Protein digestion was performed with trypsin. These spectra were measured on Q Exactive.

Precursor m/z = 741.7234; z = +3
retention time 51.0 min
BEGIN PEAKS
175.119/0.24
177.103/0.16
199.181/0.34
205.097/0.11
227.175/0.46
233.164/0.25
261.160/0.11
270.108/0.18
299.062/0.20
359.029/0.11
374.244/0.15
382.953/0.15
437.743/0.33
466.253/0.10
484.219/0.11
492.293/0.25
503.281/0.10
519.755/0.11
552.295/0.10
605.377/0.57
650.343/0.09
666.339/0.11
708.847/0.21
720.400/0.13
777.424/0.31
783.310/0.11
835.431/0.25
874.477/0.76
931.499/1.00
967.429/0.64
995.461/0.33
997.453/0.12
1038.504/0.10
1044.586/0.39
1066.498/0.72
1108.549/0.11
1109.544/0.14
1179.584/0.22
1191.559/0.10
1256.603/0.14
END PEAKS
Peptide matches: {"IAVMHNADDVILGPGDLGFLR": "secure"}
PTMs: none | Molecular formula: C99H159N27O29S | Monoisotopic mass: 2222.1518 Da | Matched intensity: 76% | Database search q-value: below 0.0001 | Neutral mass: 2222.148 Da
Annotated peaks:
- y1, 175.119
- internal-GF-CO, 177.103
- internal-IL-CO, 199.181
- internal-GF, 205.097
- internal-IL, 227.175
- internal-FL-CO, 233.164
- internal-FL, 261.160
- internal-PGD, 270.108
- y8++, 437.743
- y9++, 466.253
- b9++, 484.219
- y4, 492.293
- b5, 552.295
- y5, 605.377
- b6, 666.339
- y6, 720.400
- y7, 777.424
- y8, 874.477
- y9, 931.499
- b9, 967.429
- a10, 1038.504
- y10, 1044.586
- b10, 1066.498
- b11, 1179.584